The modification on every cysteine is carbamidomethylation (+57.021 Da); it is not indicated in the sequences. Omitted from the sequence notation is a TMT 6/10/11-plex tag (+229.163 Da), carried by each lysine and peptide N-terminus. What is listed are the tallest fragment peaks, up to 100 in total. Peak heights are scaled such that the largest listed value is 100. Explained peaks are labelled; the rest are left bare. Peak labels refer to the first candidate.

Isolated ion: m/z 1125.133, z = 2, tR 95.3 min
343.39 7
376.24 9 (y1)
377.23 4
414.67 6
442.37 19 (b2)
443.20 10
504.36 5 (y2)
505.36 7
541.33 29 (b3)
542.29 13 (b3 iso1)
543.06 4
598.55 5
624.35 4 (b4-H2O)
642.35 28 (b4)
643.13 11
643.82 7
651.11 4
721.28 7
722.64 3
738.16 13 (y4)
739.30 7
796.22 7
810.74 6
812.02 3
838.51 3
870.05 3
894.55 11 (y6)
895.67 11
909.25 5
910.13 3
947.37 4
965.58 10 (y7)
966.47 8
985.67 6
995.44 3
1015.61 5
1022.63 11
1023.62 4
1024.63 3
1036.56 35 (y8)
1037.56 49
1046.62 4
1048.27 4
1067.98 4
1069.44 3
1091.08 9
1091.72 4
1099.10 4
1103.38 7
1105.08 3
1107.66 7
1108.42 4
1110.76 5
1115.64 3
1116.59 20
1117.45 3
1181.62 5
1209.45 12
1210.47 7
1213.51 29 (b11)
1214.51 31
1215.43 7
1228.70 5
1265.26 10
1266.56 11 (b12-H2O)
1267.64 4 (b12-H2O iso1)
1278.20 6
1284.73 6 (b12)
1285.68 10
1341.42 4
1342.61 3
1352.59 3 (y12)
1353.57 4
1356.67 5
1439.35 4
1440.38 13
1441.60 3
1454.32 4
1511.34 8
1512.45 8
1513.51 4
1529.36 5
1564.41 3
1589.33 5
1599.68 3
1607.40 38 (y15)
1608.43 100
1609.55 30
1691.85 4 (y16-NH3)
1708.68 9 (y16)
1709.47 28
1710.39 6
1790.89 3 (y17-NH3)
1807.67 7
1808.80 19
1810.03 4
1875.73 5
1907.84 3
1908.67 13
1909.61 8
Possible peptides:
- LVVTPASSGGDAAGVSFQK (prob. 99%)
PTMs: only the fixed ones
Formula: C94[13C]8H167N23[15N]2O31
Cleavages seen: 10 of 18
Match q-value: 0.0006
Observed mass: 2248.251 Da
Residues the ladder does not order: L1-V2, P5-S7, S8-D11, G14-V15, S16-F17

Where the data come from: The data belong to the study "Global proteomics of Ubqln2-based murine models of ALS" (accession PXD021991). The study's record names Homo sapiens and Mus musculus. The study asks how loss or mutation of the proteasome shuttle UBQLN2, linked to familial ALS/FTD, changes the proteome of mouse neural tissue. This dataset is one TMT10-plex of hippocampus from Ubqln2 knockout and wild-type littermate male mice. It was split into 12 high-pH reversed-phase fractions, each analysed by SPS-MS3. Sample details: material: hippocampus; tmt channels: Ubqln2 knockout and wild type littermates mixed; method: TMT10-plex SPS-MS3, Orbitrap Fusion; fraction: 2. Protein digestion was performed with trypsin. MS2 fragmentation method: CID. Fragments were measured at unit resolution, so match them within 0.5 m/z.